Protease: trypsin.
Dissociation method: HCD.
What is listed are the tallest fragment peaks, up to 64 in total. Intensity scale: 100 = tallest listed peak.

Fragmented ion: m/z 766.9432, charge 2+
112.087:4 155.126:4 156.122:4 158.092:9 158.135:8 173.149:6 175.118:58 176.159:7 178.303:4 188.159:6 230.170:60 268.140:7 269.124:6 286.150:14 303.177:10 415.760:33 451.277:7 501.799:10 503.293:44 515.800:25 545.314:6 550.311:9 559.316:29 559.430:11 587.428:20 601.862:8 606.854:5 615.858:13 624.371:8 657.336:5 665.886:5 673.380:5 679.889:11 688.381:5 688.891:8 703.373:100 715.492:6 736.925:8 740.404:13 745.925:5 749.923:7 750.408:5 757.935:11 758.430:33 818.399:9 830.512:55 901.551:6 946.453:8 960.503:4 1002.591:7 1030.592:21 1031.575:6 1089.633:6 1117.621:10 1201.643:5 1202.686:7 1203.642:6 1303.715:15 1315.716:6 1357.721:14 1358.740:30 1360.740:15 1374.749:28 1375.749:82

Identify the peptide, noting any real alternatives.
(+229.16)-K(+229.16)QDAESLQR
ID confidence: 99%

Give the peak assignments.
112.087 (imm R-NH3) | 158.092 (y1-NH3) | 175.118 (y1) | 230.170 (cleaved tag) | 286.150 (y2-NH3) | 303.177 (y2) | 451.277 (b4^2) | 503.293 (y4) | 515.800 (b5^2) | 550.311 (b6-H2O^2) | 559.316 (b6^2) | 559.430 (a1) | 587.428 (b1) | 606.854 (b7-H2O^2) | 615.858 (b7^2) | 679.889 (b8^2) | 703.373 (y6) | 715.492 (b2) | 757.935 (p-H2O^2) | 758.430 (p-NH3^2) | 818.399 (y7) | 830.512 (b3) | 901.551 (b4) | 946.453 (y8) | 1002.591 (a5) | 1030.592 (b5) | 1089.633 (a6) | 1117.621 (b6)